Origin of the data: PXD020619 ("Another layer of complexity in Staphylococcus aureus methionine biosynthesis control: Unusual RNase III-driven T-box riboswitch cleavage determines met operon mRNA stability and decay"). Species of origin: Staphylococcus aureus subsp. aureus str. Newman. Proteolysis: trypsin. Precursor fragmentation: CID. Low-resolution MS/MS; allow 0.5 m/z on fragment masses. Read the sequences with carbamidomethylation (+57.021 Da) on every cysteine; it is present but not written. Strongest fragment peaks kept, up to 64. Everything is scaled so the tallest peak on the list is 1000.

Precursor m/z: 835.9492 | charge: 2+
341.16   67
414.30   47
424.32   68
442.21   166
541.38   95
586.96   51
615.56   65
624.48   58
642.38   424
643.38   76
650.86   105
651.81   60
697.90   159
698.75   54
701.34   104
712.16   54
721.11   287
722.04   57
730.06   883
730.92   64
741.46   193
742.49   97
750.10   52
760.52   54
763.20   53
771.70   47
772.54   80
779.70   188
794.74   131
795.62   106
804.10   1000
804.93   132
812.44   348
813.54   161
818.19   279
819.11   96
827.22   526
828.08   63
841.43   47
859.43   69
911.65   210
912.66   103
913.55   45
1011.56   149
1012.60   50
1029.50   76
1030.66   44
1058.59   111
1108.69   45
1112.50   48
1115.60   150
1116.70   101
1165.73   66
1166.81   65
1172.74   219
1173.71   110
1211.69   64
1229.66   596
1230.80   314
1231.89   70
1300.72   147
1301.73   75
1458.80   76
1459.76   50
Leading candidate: IVGTAGGGM[Oxidation]VAVTVTGHK (confident)
Mods: oxidation on M9; Formula: C71H123N21O23S; Explained intensity: 69%; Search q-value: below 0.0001; Protein match: Nucleoid-associated protein NWMN_0443 (NWMN_0443, A6QED3); Protein's organism: Staphylococcus aureus; Measured neutral mass: 1669.884 Da
Peak labels:
341.16   67 y3
414.30   47 a5
424.32   68 none
442.21   166 y4 or b5
541.38   95 y5
586.96   51 y12(2+)
615.56   65 none
624.48   58 y6-H2O
642.38   424 y6
643.38   76 y6 M+1
650.86   105 y14(2+)
651.81   60 none
697.90   159 none
698.75   54 none
701.34   104 y15(2+)
712.16   54 none
721.11   287 y16-H2O(2+)
722.04   57 none
730.06   883 y16(2+)
730.92   64 none
741.46   193 y7
742.49   97 y7 M+1
750.10   52 none
760.52   54 b9
763.20   53 none
771.70   47 none
772.54   80 none
779.70   188 y17(2+)
794.74   131 none
795.62   106 none
804.10   1000 none
804.93   132 none
812.44   348 y8
813.54   161 y8 M+1
818.19   279 none
819.11   96 none
827.22   526 prec-H2O(2+)
828.08   63 none
841.43   47 b10-H2O
859.43   69 b10
911.65   210 y9
912.66   103 y9 M+1
913.55   45 none
1011.56   149 b12-H2O
1012.60   50 b12-H2O M+1
1029.50   76 b12
1030.66   44 b12 M+1
1058.59   111 y10
1108.69   45 none
1112.50   48 none
1115.60   150 y11
1116.70   101 y11 M+1
1165.73   66 none
1166.81   65 none
1172.74   219 y12
1173.71   110 y12 M+1
1211.69   64 none
1229.66   596 y13
1230.80   314 y13 M+1
1231.89   70 none
1300.72   147 y14
1301.73   75 y14 M+1
1458.80   76 y16
1459.76   50 y16 M+1